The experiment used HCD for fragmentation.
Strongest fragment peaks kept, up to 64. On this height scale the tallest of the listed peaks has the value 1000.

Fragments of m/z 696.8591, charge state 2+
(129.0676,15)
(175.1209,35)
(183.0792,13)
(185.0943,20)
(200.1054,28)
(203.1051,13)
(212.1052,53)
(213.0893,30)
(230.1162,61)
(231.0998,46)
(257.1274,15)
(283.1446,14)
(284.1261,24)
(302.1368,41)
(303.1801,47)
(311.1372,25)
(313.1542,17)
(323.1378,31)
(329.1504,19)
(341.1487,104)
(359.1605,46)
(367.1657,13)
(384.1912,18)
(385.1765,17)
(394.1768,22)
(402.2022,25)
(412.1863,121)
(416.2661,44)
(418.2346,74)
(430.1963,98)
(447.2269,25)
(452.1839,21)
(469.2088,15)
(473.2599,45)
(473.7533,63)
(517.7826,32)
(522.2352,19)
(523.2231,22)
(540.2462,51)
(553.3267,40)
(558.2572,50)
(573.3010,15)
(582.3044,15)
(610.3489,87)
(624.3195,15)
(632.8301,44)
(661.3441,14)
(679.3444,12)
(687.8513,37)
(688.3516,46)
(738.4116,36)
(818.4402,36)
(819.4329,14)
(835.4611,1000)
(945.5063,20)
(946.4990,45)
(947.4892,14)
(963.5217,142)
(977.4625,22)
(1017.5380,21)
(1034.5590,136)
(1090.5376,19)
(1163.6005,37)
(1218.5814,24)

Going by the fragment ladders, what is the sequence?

Neutral precursor mass: 1391.704 Da, from m/z 696.8591 at charge 2+.

Here is the y series, read from the C-terminus and starting from water plus a proton (19.018):
y1 175.1209: +156.1031 = R
y2 303.1801: +128.0592 = Q
y3 416.2661: +113.0860 = L/I
y4 553.3267: +137.0606 = H
y5 610.3489: +57.0222 = G
y6 738.4116: +128.0627 = Q
y7 835.4611: +97.0495 = P
y8 963.5217: +128.0606 = Q
y9 1034.5590: +71.0373 = A
y10 1163.6005: +129.0415 = E
From the last y ion up to MH+: 229.11 = perhaps Q + T (order unknown)

Stepping through the b ions from the N-terminus, beginning from a proton (1.007):
b? 129.0676: +128.0603 = perhaps Q, or A + G (order unknown)
b? 230.1162: +101.0486 = T
b? 359.1605: +129.0443 = E
b? 430.1963: +71.0358 = A
b? 558.2572: +128.0609 = Q
b? 977.4625: +419.2053 = an unresolved gap
b? 1090.5376: +113.0751 = L/I
(MH+ - H2O) less the final b ion: 284.16 = perhaps Q + R (order unknown)

That gives (128.0603 Da)TEAQPQGHLQR; these steps do not settle the rest. L = Leu or Ile.

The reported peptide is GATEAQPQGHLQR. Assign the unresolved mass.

128.0603: GA, 128.059 by calculation
The peptide's calculated mass is 1391.691 Da.

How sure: 99%
Explained peaks:
- b2, 129.0676
- y1, 175.1209
- internal-AQ, 200.1054
- internal-TE-CO, 203.1051
- b3-H2O, 212.1052
- internal-TE-H2O, 213.0893
- b3, 230.1162
- internal-TE, 231.0998
- internal-PQG, 283.1446
- internal-ATE-H2O, 284.1261
- internal-ATE, 302.1368
- y2, 303.1801
- internal-EAQ-H2O, 311.1372
- internal-EAQ, 329.1504
- b4-H2O, 341.1487
- b4, 359.1605
- a5, 402.2022
- b5-H2O, 412.1863
- y3, 416.2661
- y7^2, 418.2346
- b5, 430.1963
- y8-NH3^2, 473.7533
- y9^2, 517.7826
- b6-H2O, 540.2462
- y4, 553.3267
- b6, 558.2572
- y10-H2O^2, 573.3010
- y10^2, 582.3044
- y5, 610.3489
- y11-NH3^2, 624.3195
- y11^2, 632.8301
- internal-PQGHLQ, 661.3441
- p-H2O^2, 687.8513
- p-NH3^2, 688.3516
- y6, 738.4116
- y7-NH3, 818.4402
- y7, 835.4611
- y8-NH3, 946.4990
- y8, 963.5217
- b10, 977.4625
- y9-NH3, 1017.5380
- y9, 1034.5590
- b11, 1090.5376
- y10, 1163.6005